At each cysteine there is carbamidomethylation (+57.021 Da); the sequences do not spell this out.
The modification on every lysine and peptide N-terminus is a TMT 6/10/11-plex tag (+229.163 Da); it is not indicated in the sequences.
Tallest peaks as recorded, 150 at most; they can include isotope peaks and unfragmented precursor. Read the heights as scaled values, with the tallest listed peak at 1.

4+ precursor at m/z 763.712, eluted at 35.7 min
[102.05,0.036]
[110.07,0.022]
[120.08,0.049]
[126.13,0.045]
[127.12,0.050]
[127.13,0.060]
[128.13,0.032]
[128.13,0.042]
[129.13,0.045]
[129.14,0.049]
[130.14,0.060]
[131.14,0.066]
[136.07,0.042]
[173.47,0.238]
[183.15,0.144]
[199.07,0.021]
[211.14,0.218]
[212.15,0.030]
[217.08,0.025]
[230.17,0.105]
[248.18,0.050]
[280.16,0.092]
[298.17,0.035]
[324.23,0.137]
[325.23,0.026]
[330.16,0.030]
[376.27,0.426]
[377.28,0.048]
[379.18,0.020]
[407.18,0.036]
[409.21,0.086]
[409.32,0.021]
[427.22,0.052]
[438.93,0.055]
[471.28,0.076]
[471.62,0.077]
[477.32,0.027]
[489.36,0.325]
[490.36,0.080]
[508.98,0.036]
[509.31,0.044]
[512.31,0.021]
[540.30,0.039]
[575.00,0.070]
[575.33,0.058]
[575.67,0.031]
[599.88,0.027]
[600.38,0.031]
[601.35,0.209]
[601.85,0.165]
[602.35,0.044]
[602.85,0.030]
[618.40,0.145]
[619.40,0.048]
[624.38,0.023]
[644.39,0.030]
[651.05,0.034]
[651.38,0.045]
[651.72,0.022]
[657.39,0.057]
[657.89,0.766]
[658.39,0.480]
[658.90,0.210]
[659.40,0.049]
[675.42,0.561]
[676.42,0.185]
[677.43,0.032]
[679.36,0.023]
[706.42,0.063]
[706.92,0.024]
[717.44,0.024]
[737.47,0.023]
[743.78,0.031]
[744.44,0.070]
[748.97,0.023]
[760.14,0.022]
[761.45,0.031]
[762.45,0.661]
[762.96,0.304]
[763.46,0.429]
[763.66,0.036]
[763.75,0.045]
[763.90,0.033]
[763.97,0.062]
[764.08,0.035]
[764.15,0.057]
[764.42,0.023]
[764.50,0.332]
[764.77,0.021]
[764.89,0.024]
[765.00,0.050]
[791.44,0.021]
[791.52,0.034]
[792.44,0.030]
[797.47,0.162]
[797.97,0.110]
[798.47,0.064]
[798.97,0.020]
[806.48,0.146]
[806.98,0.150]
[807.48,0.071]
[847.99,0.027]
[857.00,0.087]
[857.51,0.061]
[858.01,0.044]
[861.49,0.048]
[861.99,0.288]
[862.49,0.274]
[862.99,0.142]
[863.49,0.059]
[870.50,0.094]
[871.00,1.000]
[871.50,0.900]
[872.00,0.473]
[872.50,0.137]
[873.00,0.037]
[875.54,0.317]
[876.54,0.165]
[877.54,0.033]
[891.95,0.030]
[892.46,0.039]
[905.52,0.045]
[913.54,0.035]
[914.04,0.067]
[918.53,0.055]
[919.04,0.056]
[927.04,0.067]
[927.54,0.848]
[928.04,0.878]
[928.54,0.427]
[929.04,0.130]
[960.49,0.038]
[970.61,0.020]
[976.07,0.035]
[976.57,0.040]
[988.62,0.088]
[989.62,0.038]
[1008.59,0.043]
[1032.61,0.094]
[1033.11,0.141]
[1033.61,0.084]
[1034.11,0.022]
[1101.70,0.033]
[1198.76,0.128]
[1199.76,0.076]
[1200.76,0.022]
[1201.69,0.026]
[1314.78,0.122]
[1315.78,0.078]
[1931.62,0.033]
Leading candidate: GKFPPSELPLSELPLLLSGELK, probability 99%
Modifications: only the fixed ones | Formula: C135[13C]12H242N27[15N]3O38 | Theoretical neutral mass: 3050.8240 Da | Explained intensity: 75% | Protein: DUF2433 domain-containing protein (CTHT_0043510, G0S8V0) | Residues: 220-241 | Organism: Chaetomium thermophilum | Residues whose order the peaks leave open: G1-K2, P4-E7, L10-S11, L17-S18
Explained peaks: 102.05 -> imm(E) | 120.08 -> imm(F) | 126.13 -> reporter ion | 127.12 -> reporter ion | 127.13 -> reporter ion | 128.13 -> reporter ion | 128.13 -> reporter ion | 129.13 -> reporter ion | 129.14 -> reporter ion | 130.14 -> reporter ion | 131.14 -> reporter ion | 183.15 -> int. LP-CO | 199.07 -> int. SE-H2O | 211.14 -> int. LP | 212.15 -> int. LP isotope | 217.08 -> int. SE | 230.17 -> cleaved tag | 280.16 -> int. PLS-H2O | 298.17 -> int. PLS | 324.23 -> int. LPL | 325.23 -> int. LPL isotope | 330.16 -> int. SEL | 376.27 -> y1 | 377.28 -> y1 isotope | 427.22 -> int. PSEL | 489.36 -> y2 | 490.36 -> y2 isotope | 540.30 -> int. PLSEL | 599.88 -> y9++ | 600.38 -> y3-H2O | 601.35 -> b7++ | 601.85 -> b7++ isotope | 602.35 -> b7++ 2nd isotope | 602.85 -> y20++++ | 618.40 -> y3 | 619.40 -> y3 isotope | 657.89 -> b8++ | 658.39 -> b8++ isotope | 658.90 -> b8++ 2nd isotope | 659.40 -> b8++ 3rd isotope | 675.42 -> y4 | 676.42 -> y4 isotope | 677.43 -> y4 2nd isotope | 706.42 -> b9++ | 706.92 -> b9++ isotope | 744.44 -> y5-H2O | 791.52 -> b3 | 797.47 -> b11-H2O++ | 797.97 -> b11-H2O++ isotope | 798.47 -> b11-H2O++ 2nd isotope | 798.97 -> b11-H2O++ 3rd isotope | 806.48 -> b11++ | 806.98 -> b11++ isotope | 807.48 -> b11++ 2nd isotope | 861.99 -> b12-H2O++ | 862.49 -> b12-H2O++ isotope | 862.99 -> b12-H2O++ 2nd isotope | 863.49 -> b12-H2O++ 3rd isotope | 871.00 -> b12++ | 871.50 -> b12++ isotope | 872.00 -> b12++ 2nd isotope | 872.50 -> b12++ 3rd isotope | 875.54 -> y6 | 876.54 -> y6 isotope | 877.54 -> y6 2nd isotope | 918.53 -> b13-H2O++ | 919.04 -> b13-H2O++ isotope | 927.54 -> b13++ | 928.04 -> b13++ isotope | 928.54 -> b13++ 2nd isotope | 929.04 -> b13++ 3rd isotope | 970.61 -> y7-H2O | 976.07 -> b14++ | 976.57 -> b14++ isotope | 988.62 -> y7 | 989.62 -> y7 isotope | 1032.61 -> b15++ | 1033.11 -> b15++ isotope | 1033.61 -> b15++ 2nd isotope | 1034.11 -> b15++ 3rd isotope | 1101.70 -> y8 | 1198.76 -> y9 | 1199.76 -> y9 isotope | 1201.69 -> b7 | 1314.78 -> b8 | 1315.78 -> b8 isotope

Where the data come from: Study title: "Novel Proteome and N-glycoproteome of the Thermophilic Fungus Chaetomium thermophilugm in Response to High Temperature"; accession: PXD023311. This one is from Thermochaetoides thermophila. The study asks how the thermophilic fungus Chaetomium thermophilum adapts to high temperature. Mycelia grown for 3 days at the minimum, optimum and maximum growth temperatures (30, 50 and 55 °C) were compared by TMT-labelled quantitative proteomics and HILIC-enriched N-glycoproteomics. Sample conditions: strain: CGMCC 3.17990; material: mycelium; medium: CCM medium; time: 3 days growth; temperature: 30, 50 and 55 °C mixed in one TMT set; fraction: 2. The peptides result from digestion with trypsin. Instrument: Q Exactive Plus; fragmentation: HCD.